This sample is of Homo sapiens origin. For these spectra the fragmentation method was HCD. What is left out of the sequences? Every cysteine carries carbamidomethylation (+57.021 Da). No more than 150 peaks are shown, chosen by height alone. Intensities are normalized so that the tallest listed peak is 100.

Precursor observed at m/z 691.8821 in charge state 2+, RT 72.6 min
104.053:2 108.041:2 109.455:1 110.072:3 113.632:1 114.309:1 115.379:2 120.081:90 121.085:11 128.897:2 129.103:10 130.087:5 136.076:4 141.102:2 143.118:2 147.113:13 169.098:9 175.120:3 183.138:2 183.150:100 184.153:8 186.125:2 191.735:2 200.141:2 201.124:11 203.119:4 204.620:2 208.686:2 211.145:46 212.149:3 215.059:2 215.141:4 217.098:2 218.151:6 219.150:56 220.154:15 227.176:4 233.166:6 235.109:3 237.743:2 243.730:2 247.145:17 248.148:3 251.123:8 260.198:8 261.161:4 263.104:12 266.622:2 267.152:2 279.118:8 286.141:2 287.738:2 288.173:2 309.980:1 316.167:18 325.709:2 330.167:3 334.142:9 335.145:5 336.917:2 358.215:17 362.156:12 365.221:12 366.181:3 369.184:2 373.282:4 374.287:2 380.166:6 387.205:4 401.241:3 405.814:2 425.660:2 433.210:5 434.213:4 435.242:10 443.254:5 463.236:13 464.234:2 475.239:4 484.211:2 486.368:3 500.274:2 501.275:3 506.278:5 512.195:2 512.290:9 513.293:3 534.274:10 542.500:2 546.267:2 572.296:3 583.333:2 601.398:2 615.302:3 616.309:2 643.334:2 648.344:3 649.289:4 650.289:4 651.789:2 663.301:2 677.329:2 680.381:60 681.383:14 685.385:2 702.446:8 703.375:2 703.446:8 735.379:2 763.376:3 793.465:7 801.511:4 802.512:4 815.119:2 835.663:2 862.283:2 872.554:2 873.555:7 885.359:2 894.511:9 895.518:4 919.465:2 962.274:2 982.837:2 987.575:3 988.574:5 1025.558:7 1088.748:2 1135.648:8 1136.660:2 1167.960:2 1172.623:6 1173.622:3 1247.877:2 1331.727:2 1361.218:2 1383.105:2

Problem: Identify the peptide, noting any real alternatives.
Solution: PIFMTIPAFFAK
Confidence: 99%
Not ruled out: none close

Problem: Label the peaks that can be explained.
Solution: 147.113 (y1), 218.151 (y2), 365.221 (y3), 512.290 (y4), 583.333 (y5), 680.381 (y6), 793.465 (y7), 894.511 (y8), 1025.558 (y9), 1172.623 (y10), 211.145 (b2), 358.215 (b3), 129.103 (y1-H2O), 130.087 (y1-NH3), 200.141 (y2-H2O), 201.124 (y2-NH3), 572.296 (b5-H2O), 183.150 (a2), 141.102 (PA-CO internal), 169.098 (PA internal), 215.141 (TI internal), 233.166 (IF-CO internal), 251.123 (FM-CO internal), 261.161 (IF internal), 279.118 (FM internal), 316.167 (PAF internal), 362.156 (FMT-H2O internal), 366.181 (AFF internal), 380.166 (FMT internal), 463.236 (PAFF internal), 534.274 (PAFFA internal), 104.053 (immonium M), 120.081 (immonium F), 121.085 (immonium F 13C), 184.153 (a2 13C), 212.149 (b2 13C), 513.293 (y4 13C), 681.383 (y6 13C), 895.518 (y8 13C), 1173.622 (y10 13C)
Probable co-eluting peptide: FVFDAVTDIIIK (2+, m/z 690.89): 247.145 (b2), 260.198 (y2), 373.282 (y3), 486.368 (y4), 601.398 (y5), 702.446 (y6), 801.511 (y7), 872.554 (y8), 987.575 (y9)